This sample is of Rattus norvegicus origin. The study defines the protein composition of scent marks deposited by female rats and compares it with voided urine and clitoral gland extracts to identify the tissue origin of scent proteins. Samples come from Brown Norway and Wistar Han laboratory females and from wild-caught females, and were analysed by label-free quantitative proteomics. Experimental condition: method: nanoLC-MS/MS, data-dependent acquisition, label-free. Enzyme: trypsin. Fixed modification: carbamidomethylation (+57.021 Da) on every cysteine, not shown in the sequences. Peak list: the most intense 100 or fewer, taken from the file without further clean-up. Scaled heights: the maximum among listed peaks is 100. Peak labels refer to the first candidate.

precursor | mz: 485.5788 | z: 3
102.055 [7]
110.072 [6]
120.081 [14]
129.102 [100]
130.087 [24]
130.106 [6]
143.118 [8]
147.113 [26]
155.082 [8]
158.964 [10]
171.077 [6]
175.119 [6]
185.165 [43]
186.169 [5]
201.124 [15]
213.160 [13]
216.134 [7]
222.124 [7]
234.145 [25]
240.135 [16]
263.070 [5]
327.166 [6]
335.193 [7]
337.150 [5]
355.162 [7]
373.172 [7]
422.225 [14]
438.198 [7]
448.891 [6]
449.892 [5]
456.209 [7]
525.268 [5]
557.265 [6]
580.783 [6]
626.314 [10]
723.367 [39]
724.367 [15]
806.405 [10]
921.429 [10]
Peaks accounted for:
* 147.113 = y_1
* 234.145 = y_2
* 335.193 = y_3
* 422.225 = y_4
* 626.314 = y_6
* 723.367 = y_7
* 557.265 = y_10 2+
* 213.160 = b_2
* 129.102 = y_1-H2O
* 130.087 = y_1-NH3
* 216.134 = y_2-H2O
* 806.405 = y_8-CH4SO
* 921.429 = y_9-CH4SO
* 525.268 = y_10-CH4SO 2+
* 185.165 = a_2
* 155.082 = int. PG
* 263.070 = int. DM(ox)
* 355.162 = int. EKD-H2O
* 373.172 = int. EKD
* 102.055 = Imm-E
* 120.081 = Imm-F
* 130.106 = y_1-H2O isotope
* 186.169 = a_2 isotope
* 724.367 = y_7 isotope
Potential peptides:
1. IVEKDM(ox)PGFSTSK, probability 0.99
Modifications: oxidation on M6
Formula: C63H103N15O22S
Error: +1.6 ppm
Matched intensity: 78%
Bonds covered: 8 of 12
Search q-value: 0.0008
From protein: Isovaleryl-CoA dehydrogenase, mitochondrial (Ivd, P12007)
Protein positions: 227-239
Measured neutral mass: 1453.715 Da